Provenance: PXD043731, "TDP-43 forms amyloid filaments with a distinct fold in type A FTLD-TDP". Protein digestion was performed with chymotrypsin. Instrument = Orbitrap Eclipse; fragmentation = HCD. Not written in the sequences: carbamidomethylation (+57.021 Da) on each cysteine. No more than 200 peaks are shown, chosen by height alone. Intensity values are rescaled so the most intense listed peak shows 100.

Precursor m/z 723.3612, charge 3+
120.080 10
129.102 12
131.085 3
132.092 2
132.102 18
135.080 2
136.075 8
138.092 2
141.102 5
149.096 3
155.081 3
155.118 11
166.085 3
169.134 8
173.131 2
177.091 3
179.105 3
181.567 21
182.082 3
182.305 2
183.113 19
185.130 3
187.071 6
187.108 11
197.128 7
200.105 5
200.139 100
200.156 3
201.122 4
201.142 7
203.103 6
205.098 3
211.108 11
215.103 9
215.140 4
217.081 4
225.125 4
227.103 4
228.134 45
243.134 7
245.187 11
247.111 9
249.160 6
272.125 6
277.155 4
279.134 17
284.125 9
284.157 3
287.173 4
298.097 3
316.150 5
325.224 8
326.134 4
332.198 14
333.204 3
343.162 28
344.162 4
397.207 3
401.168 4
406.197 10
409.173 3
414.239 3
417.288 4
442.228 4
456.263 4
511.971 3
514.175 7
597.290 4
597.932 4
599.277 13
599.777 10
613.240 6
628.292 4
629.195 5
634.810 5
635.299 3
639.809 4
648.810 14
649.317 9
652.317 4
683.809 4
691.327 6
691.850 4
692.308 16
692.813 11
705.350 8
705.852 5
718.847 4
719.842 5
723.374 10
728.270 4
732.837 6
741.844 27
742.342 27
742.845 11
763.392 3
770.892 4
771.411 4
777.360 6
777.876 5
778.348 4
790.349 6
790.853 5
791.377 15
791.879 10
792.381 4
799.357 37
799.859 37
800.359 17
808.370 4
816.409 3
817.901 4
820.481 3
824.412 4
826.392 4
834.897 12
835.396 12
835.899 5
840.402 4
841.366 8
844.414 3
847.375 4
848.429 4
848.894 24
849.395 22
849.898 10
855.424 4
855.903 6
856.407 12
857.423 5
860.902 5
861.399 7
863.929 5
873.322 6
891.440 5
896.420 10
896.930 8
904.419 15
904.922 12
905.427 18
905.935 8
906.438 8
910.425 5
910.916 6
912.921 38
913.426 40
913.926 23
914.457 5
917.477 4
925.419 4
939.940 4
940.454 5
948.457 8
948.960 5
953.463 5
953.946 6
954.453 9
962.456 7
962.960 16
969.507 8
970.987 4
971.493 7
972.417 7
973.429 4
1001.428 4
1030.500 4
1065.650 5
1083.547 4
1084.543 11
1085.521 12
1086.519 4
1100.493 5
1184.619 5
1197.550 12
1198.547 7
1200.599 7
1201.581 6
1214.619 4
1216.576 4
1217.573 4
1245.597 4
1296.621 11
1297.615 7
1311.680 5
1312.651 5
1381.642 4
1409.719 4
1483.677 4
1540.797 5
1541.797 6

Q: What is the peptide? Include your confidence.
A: NLDVGEPVKMIDCHTDVIL
Reliability: secure
Could also be: nothing close

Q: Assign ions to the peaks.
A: a2 = 200.139 | b2 = 228.134 | b16++ M+1 = 913.426 | b16++ = 912.921 | b3 = 343.162 | b16++ M+2 = 913.926 | y1 = 132.102 | b16-NH3++ M+2 = 905.427 | b17++ M+1 = 962.960 | b16-NH3++ = 904.419 | y9 = 1085.521 | b16-NH3++ M+1 = 904.922 | b2-NH3 = 211.108 | y2 = 245.187 | precursor++ = 1084.543 | y8-H2O = 954.453 | int GEP = 284.125 | int PVK = 325.224 | b16-NH3++ M+3 = 905.935 | y17++ M+1 = 971.493 | b17++ = 962.456 | int DCHT = 514.175 | a2 M+1 = 201.142 | int DVG = 272.125 | y13 M+1 = 1541.797 | b17-NH3++ = 953.946 | b17-H2O++ = 953.463 | b12 = 1311.680 | y7 = 857.423 | y13 = 1540.797 | int TDV = 316.150 | y15++ = 863.929 | b6 = 628.292 | y10 M+1 = 1217.573 | y9 M+1 = 1086.519 | int DVGE = 401.168 | y10 = 1216.576 | b10 = 1083.547 | b3-NH3 = 326.134 | y13++ = 770.892 | b4 = 442.228 | b8 = 824.412 | y17++ = 970.987 | int PVKM = 456.263 | y15-NH3++ = 855.424 | b3 M+1 = 344.162 | a4 = 414.239